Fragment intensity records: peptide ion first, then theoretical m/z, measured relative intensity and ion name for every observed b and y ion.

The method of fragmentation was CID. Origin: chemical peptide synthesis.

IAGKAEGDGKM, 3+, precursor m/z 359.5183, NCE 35
150.058 1 y1
185.128 9 b2
185.626 2 b4(2+)
335.175 3 y3
371.690 1 b8(2+)
446.713 100 y9(2+)
464.248 1 b10(2+)
482.232 85 y10(2+)
507.223 2 y5
707.303 2 y7

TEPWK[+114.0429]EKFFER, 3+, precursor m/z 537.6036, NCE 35
231.098 6 b2
598.298 1 y4
642.330 2 y8(2+)
690.857 100 y9(2+)

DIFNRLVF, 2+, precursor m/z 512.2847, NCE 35
166.086 32 y1
229.118 8 b2
265.155 11 y2
376.187 6 b3
378.239 1 y3
380.211 7 b6(2+)
398.229 8 y6(2+)
429.745 74 b7(2+)
490.230 3 b4
534.340 2 y4
646.331 5 b5
648.383 6 y5
759.415 30 b6
795.451 27 y6
858.483 100 b7

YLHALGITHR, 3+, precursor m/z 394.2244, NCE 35
156.593 3 y2(2+)
175.119 4 y1
207.116 10 y3(2+)
263.658 2 y4(2+)
277.155 10 b2
292.169 5 y5(2+)
312.178 11 y2
348.711 2 y6(2+)
384.230 10 y7(2+)
384.724 4 b7(2+)
413.226 33 y3
414.214 11 b3
435.248 3 b8(2+)
452.759 100 y8(2+)
485.251 2 b4
503.777 2 b9(2+)
509.301 11 y9(2+)
526.310 1 y4
583.331 7 y5
598.335 2 b5
655.356 9 b6
696.415 5 y6
767.452 2 y7
768.440 5 b7

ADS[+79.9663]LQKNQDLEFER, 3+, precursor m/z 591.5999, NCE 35
175.119 3 y1
187.071 3 b2
226.119 1 y3(2+)
304.162 5 y2
347.182 3 y5(2+)
354.070 4 b3
404.695 2 y6(2+)
419.179 6 b7(2+)
451.230 52 y3
468.725 5 y7(2+)
483.208 23 b8(2+)
525.746 11 y8(2+)
540.721 63 b9(2+)
580.273 100 y4
595.212 5 b5
597.264 2 b10(2+)
653.823 36 y10(2+)
661.785 15 b11(2+)
693.357 48 y5
710.365 11 y11(2+)
723.307 8 b6
735.319 3 b12(2+)
793.864 20 y12(2+)
808.384 31 y6
837.350 6 b7
851.378 2 y13(2+)
936.442 3 y7
965.409 2 b8
1050.485 5 y8
1080.436 4 b9
1193.520 1 b10